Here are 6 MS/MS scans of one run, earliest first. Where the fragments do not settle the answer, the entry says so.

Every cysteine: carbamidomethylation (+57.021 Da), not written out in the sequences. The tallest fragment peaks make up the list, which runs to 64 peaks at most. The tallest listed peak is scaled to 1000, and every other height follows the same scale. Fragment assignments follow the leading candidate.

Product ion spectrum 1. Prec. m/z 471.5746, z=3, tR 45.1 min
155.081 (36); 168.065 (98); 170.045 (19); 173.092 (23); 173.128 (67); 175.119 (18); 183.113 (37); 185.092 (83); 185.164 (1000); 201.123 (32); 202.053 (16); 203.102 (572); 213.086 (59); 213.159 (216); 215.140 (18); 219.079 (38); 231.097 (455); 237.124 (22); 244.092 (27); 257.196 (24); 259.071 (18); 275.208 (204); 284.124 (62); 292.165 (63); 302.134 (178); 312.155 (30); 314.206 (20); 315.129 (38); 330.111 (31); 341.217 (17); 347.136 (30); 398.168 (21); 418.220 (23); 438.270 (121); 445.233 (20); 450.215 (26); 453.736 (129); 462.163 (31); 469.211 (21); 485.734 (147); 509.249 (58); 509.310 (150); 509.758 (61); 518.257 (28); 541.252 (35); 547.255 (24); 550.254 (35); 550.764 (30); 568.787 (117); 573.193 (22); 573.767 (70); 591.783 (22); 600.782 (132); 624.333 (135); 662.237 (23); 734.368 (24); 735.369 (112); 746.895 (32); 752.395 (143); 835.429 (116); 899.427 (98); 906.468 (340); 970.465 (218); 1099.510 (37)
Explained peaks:
275.208,y2
438.270,y3
509.310,y4
624.333,y5
752.395,y6
899.427,y7
450.215,y7 2+
970.465,y8
485.734,y8 2+
1099.510,y9
550.254,y9 2+
600.782,y10 2+
213.159,b2
314.206,b3
257.196,y2-H2O
735.369,y6-NH3
835.429,y7-CH4SO
418.220,y7-CH4SO 2+
906.468,y8-CH4SO
453.736,y8-CH4SO 2+
518.257,y9-CH4SO 2+
541.252,y9-H2O 2+
591.783,y10-H2O 2+
185.164,a2
173.128,VT-CO internal
183.113,VT-H2O internal
201.123,VT internal
203.102,TE-CO internal
213.086,TE-H2O internal
219.079,AM(ox) internal
231.097,TE internal
244.092,QD internal
284.124,TEA-H2O internal
292.165,YK internal
302.134,TEA internal
315.129,QDA internal
347.136,AM(ox)Q internal
462.163,AM(ox)QD internal
First choice: LVTEAM(ox)QDAYKK
Certainty: 99%
Next best: nothing close
PTMs: oxidation on M6
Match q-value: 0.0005
Precursor neutral mass: 1411.702 Da

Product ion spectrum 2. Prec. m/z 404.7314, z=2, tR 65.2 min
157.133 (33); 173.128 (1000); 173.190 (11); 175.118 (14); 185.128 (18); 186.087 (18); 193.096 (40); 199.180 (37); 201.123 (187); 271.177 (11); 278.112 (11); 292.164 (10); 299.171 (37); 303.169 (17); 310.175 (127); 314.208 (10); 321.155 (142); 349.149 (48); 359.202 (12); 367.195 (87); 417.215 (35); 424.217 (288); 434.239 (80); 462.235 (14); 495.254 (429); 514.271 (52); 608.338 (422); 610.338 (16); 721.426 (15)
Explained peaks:
310.175,y2
367.195,y3
424.217,y4
495.254,y5
608.338,y6
721.426,y7
201.123,b2
314.208,b3
292.164,y2-H2O
173.128,a2
157.133,IA-CO internal
185.128,IA internal
186.087,AGG internal
278.112,GGY internal
299.171,IAGG internal
349.149,AGGY internal
First choice: SLIAGGYK
Certainty: 99%
Next best: nothing close
PTMs: none
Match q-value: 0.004
Precursor neutral mass: 807.448 Da

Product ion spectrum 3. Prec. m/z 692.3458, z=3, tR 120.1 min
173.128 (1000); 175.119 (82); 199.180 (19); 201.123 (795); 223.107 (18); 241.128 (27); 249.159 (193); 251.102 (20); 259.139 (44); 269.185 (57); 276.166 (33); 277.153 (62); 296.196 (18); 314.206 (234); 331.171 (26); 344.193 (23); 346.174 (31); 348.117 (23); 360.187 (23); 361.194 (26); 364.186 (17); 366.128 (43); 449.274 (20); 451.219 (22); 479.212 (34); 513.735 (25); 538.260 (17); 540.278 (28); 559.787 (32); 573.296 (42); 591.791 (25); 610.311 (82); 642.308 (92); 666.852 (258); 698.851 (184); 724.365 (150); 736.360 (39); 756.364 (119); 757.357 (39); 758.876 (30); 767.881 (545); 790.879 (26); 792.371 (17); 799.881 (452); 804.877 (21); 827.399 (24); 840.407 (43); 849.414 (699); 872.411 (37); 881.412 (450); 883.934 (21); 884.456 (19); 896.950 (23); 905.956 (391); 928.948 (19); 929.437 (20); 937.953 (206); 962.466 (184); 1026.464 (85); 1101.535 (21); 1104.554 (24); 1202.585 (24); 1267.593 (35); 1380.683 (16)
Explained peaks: none made
First choice: none found
Precursor neutral mass: 2074.016 Da

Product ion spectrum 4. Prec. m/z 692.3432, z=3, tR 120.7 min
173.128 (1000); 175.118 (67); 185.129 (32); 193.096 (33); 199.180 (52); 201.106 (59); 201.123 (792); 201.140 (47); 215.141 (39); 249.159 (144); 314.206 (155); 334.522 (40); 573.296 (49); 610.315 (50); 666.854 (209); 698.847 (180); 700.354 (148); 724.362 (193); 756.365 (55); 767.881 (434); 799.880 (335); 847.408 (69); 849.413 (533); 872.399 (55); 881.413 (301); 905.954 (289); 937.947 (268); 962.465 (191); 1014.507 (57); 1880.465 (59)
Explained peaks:
175.118,y1
756.365,y13 2+
799.880,y14 2+
881.413,y15 2+
937.947,y16 2+
201.123,b2
314.206,b3
724.362,y13-CH4SO 2+
767.881,y14-CH4SO 2+
849.413,y15-CH4SO 2+
872.399,y15-H2O 2+
905.954,y16-CH4SO 2+
173.128,a2
First choice: SLLYSD(me)VTR(me)PGGNM(ox)YTTR
Certainty: 15%
Next best: SLLYSDVTR(me)P(ox)GGNMYTTR(me) [15%]; SLLYSDVTR(me)PGGNM(ox)YTTR(me) [10%]
Precursor neutral mass: 2074.008 Da

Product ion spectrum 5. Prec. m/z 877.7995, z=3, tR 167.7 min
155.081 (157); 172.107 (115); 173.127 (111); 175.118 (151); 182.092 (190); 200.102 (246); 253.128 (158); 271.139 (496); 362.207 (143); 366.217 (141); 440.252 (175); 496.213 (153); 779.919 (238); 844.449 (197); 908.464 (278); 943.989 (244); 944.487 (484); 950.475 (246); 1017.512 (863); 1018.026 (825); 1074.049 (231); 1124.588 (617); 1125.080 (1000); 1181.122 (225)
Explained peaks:
175.118,y1
779.919,y14 2+
908.464,y16 2+
943.989,y17 2+
1017.512,y18 2+
1074.049,y19 2+
1124.588,y20 2+
1181.122,y21 2+
200.102,b2
271.139,b3
182.092,b2-H2O
253.128,b3-H2O
366.217,b4-H2O
172.107,a2
155.081,PG internal
362.207,TLF internal
944.487,y17 2+ 13C
1125.080,y20 2+ 13C
First choice: QAAITLFAEQPE(me)LIRPGGNAYTTR
Certainty: 15%
Next best: QAAITLFAEQPELIR(me)PGGNAYTTR [15%]; QAAITLFAEQPELIRPGGNAYTTR(me) [5%]
Precursor neutral mass: 2630.377 Da

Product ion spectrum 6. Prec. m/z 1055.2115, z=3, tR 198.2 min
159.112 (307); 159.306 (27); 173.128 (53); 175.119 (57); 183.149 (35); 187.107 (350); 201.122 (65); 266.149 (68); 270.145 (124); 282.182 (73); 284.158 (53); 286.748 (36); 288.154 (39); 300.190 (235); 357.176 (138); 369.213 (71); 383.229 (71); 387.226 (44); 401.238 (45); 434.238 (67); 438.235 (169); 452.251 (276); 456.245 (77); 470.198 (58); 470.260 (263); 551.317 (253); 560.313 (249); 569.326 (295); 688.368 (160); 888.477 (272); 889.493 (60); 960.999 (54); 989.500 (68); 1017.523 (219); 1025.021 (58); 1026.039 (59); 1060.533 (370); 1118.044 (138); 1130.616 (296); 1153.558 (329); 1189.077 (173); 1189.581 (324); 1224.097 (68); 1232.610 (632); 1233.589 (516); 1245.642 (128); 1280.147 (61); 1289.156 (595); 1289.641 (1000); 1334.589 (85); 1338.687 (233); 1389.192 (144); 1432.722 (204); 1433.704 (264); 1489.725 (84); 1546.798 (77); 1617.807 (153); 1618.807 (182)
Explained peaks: none made
First choice: unidentified
Precursor neutral mass: 3162.613 Da

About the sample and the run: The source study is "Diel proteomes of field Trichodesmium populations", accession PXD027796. Field populations of the nitrogen-fixing cyanobacterium Trichodesmium were sampled over a diel cycle in the subtropical Atlantic to follow day-night oscillations of the proteome. Colonies were collected in biological triplicate at several time points, and the study asks how photosynthesis and nitrogen fixation can occur together during the day. Sample conditions: organism: Trichodesmium; material: colonies of mixed morphology; setting: open ocean surface, subtropical Atlantic; extract: SDS protein extract, tryptic digest. The protease here was trypsin. What were the spectra measured on? Q Exactive HF.